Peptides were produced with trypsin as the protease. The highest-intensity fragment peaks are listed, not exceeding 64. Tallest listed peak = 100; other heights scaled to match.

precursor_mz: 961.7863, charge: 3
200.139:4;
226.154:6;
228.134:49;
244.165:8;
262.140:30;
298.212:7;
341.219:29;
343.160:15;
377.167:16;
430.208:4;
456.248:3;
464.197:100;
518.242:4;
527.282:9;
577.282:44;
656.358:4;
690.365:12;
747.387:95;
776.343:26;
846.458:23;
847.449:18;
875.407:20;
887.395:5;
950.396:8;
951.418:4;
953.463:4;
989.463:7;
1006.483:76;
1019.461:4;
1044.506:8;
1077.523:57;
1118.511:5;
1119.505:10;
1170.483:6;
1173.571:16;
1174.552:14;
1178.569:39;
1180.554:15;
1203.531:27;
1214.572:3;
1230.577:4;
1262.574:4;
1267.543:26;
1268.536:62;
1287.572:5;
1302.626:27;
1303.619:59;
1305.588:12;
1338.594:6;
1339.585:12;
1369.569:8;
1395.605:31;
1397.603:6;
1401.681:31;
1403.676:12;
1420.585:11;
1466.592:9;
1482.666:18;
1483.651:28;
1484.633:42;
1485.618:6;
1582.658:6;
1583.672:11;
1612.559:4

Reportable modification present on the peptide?
Yes, namely carbamidomethylation on C15 and carbamidomethylation on C18.

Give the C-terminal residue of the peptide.
That is lysine (K).

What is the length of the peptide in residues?
Peptide length = 26 residues.

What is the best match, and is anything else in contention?
AILNDPKYEEEVSGC[+57.0215]TAC[+57.0215]VGLISDDK
Confidence in the match: firm, 99%

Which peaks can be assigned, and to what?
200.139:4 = LN-CO internal;
226.154:6 = PK internal;
228.134:49 = LN internal;
244.165:8 = ?;
262.140:30 = y2;
298.212:7 = b3;
341.219:29 = ILN internal;
343.160:15 = LND internal;
377.167:16 = y3;
430.208:4 = C[+57.0215]VGL internal;
456.248:3 = ?;
464.197:100 = y4;
518.242:4 = ?;
527.282:9 = b5;
577.282:44 = y5;
656.358:4 = ?;
690.365:12 = y6;
747.387:95 = y7;
776.343:26 = PKYEEE internal;
846.458:23 = y8;
847.449:18 = ?;
875.407:20 = ?;
887.395:5 = ?;
950.396:8 = ?;
951.418:4 = ?;
953.463:4 = ?;
989.463:7 = y9-NH3;
1006.483:76 = y9;
1019.461:4 = ?;
1044.506:8 = ?;
1077.523:57 = y10;
1118.511:5 = ?;
1119.505:10 = ?;
1170.483:6 = ?;
1173.571:16 = b10;
1174.552:14 = ?;
1178.569:39 = y11;
1180.554:15 = ?;
1203.531:27 = ?;
1214.572:3 = ?;
1230.577:4 = ?;
1262.574:4 = ?;
1267.543:26 = ?;
1268.536:62 = ?;
1287.572:5 = ?;
1302.626:27 = b11;
1303.619:59 = ?;
1305.588:12 = ?;
1338.594:6 = y12;
1339.585:12 = ?;
1369.569:8 = ?;
1395.605:31 = y13;
1397.603:6 = ?;
1401.681:31 = b12;
1403.676:12 = ?;
1420.585:11 = ?;
1466.592:9 = ?;
1482.666:18 = y14;
1483.651:28 = ?;
1484.633:42 = ?;
1485.618:6 = ?;
1582.658:6 = ?;
1583.672:11 = ?;
1612.559:4 = ?

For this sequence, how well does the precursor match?
The theoretical value, m/z 961.7844, yields a relative error of +2.0 ppm.

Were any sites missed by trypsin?
The chain stayed uncut after K7, which makes 1.

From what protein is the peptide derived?
Protein phosphatase 2C homolog 2 (SMACR_06516, A0A8S8ZGC1), residues 112 to 137.

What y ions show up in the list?
y2, y3, y4, y5, y6, y7, y8, y9, y10, y11, y12, y13 and y14.